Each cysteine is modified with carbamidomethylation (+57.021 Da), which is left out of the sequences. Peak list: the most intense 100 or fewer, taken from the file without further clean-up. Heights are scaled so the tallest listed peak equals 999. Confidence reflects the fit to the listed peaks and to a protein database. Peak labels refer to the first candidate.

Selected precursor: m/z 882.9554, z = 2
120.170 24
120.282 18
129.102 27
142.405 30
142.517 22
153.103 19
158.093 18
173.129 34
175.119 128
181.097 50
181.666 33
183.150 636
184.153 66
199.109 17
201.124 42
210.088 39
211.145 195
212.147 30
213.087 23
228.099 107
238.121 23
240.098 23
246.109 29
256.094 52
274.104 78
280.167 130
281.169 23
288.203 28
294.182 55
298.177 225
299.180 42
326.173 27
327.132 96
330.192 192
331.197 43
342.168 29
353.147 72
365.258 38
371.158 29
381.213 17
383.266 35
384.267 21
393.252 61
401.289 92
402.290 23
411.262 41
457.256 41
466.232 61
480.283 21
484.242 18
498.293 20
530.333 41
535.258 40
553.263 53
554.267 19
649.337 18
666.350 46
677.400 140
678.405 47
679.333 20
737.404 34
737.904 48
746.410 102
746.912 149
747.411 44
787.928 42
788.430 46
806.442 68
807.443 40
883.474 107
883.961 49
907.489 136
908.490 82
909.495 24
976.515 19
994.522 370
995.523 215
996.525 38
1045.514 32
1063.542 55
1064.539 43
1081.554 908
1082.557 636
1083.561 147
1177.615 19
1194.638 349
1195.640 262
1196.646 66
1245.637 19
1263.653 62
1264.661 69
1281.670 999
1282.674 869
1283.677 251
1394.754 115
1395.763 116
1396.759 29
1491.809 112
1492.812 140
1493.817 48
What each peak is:
1281.670: y11
1081.554: y9
1282.674: y11 iso1
183.150: PI-CO internal
1082.557: y9 iso1
994.522: y8
1194.638: y10
1195.640: y10 iso1
1283.677: y11 iso2
298.177: PIS internal
995.523: y8 iso1
211.145: PI internal
746.912: y13++ iso1
1083.561: y9 iso2
677.400: y5
1492.812: y13 iso1
907.489: y7
280.167: PIS-H2O internal
175.119: y1
1395.763: y12 iso1
1394.754: y12
1491.809: y13
746.410: y13++
401.289: y3
908.490: y7 iso1
274.104: b3
353.147: b4-H2O
1264.661: y11-H2O iso1
806.442: y6
184.153: PI-CO internal iso1
1196.646: y10 iso2
1263.653: y11-H2O
466.232: b5-H2O
1063.542: y9-H2O
553.263: b6-H2O
256.094: b3-H2O
181.097: TP-H2O internal
737.904: y13-H2O++ iso1
1493.817: y13 iso2
678.405: y5 iso1
788.430: y6-H2O
666.350: b7-H2O
747.411: y13++ iso2
1064.539: y9-H2O iso1
201.124: IS internal
299.180: PIS internal iso1
787.928: y14-H2O++
530.333: y4
411.262: PISL internal
807.443: y6 iso1
996.525: y8 iso2
737.404: y13-H2O++
173.129: IS-CO internal
212.147: PI internal iso1
371.158: b4
246.109: a3
1396.759: y12 iso2
288.203: y2
909.495: y7 iso2
402.290: y3 iso1
281.169: PIS-H2O internal iso1
498.293: PISLS internal
1177.615: y10-NH3
554.267: b6-H2O iso1
976.515: y8-H2O
158.093: y1-NH3
484.242: b5
199.109: TP internal
Hits:
1. DGTPISLSSTEFELLR: firm, 99%
Mods: none; Formula: C77H125N19O28; Explained intensity: 87%; Source protein: Transcriptional regulatory protein TrcR (trcR, L7N689); Precursor neutral mass: 1763.896 Da

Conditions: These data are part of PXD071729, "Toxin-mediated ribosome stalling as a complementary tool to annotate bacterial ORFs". Biological source: Mycobacterium tuberculosis H37Rv. Digestion enzyme: trypsin. Acquisition was done on Orbitrap Eclipse.